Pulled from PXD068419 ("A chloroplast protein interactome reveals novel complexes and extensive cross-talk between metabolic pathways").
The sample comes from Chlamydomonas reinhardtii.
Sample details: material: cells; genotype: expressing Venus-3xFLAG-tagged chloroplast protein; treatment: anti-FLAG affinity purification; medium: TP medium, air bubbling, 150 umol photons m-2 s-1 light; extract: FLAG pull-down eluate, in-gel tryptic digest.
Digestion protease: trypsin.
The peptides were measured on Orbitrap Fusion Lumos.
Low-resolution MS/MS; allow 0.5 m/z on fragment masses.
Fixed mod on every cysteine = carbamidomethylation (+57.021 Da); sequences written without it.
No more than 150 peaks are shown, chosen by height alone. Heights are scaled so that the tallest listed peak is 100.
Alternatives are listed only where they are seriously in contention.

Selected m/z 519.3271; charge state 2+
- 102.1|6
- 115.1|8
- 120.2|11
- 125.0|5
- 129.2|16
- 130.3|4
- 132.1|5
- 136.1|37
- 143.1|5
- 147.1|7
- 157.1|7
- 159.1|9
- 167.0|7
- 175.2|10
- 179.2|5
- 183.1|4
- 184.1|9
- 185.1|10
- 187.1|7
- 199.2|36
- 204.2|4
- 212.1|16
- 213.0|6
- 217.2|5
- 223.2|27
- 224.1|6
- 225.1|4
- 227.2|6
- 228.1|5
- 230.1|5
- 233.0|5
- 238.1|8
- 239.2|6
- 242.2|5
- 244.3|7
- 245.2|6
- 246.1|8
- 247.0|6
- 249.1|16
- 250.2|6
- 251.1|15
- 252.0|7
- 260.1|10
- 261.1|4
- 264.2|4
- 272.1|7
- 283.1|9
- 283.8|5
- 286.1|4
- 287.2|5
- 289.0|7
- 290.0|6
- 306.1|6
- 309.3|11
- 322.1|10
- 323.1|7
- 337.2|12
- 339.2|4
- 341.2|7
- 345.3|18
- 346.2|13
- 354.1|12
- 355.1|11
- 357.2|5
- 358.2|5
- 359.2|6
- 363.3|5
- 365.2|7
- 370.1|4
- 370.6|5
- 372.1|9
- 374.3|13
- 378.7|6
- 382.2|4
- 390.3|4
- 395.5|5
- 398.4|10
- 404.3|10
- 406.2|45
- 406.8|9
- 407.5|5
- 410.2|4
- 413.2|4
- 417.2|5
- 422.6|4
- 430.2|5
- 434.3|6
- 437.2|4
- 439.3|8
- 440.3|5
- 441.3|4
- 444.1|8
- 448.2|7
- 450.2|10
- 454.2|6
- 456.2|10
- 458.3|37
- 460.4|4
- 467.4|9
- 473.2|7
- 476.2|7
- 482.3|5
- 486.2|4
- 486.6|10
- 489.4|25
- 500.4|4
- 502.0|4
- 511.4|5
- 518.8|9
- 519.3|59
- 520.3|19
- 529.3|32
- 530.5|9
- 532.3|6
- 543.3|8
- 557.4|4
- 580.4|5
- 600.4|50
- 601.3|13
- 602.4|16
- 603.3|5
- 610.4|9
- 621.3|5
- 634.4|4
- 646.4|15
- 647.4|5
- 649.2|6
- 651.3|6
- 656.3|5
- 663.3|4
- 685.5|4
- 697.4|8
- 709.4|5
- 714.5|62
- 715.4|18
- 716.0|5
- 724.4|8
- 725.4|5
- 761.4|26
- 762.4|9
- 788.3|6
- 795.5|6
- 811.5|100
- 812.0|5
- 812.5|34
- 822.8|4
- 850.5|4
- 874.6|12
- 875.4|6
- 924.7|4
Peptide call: LLPNAALVAR (99%)
Modified residues: none
Formula: C47H84N14O12
Monoisotopic mass: 1036.6393 Da
Matched intensity: 30%
Backbone bonds with an ion: 9 of 9
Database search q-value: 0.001
Protein: Peptidase C1A papain C-terminal domain-containing protein (CHLRE_17g697300v5, A0A2K3CNP0)
Protein positions: 1435-1444
Measured neutral mass: 1036.640 Da
Order taken from the database: none
Fragment assignments: {"157.1": "y1-18", "175.2": "y1", "199.2": "a2", "227.2": "b2", "246.1": "y2", "345.3": "y3", "406.2": "y8^2+", "458.3": "y4", "529.3": "y5", "530.5": "y5 isotope", "580.4": "b6", "600.4": "y6", "601.3": "y6 isotope", "697.4": "y7-17", "714.5": "y7", "715.4": "y7 isotope", "811.5": "y8", "924.7": "y9"}